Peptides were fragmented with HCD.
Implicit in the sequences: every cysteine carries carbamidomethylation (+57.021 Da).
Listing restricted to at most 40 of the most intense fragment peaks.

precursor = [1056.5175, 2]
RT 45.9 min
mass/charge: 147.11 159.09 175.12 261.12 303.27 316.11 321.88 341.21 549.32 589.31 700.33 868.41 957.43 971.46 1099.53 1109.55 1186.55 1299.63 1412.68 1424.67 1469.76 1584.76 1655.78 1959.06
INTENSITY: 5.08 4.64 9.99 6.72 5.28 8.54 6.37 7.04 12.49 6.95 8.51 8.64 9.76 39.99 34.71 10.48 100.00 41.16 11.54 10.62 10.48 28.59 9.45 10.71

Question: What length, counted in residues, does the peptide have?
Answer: Length: 19 residues.

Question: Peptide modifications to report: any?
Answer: No, there is none to report.

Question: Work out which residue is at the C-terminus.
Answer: Arginine (R).

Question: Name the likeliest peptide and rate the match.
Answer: {"VLDEADGLLSQGYSDFINR": 0.99}

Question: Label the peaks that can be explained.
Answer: 175.12 is y_1 | 316.11 is DEA internal | 549.32 is y_4 | 700.33 is b_7 | 971.46 is y_8 | 1099.53 is y_9 | 1186.55 is y_10 | 1299.63 is y_11 | 1469.76 is y_13 | 1584.76 is y_14 | 1655.78 is y_15

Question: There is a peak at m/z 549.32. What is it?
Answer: For m/z 549.32, the assignment is y_4: the last 4 residues (FINR), charge 1+.

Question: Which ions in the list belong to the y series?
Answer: y1, y4, y8, y9, y10, y11, y13, y14 and y15.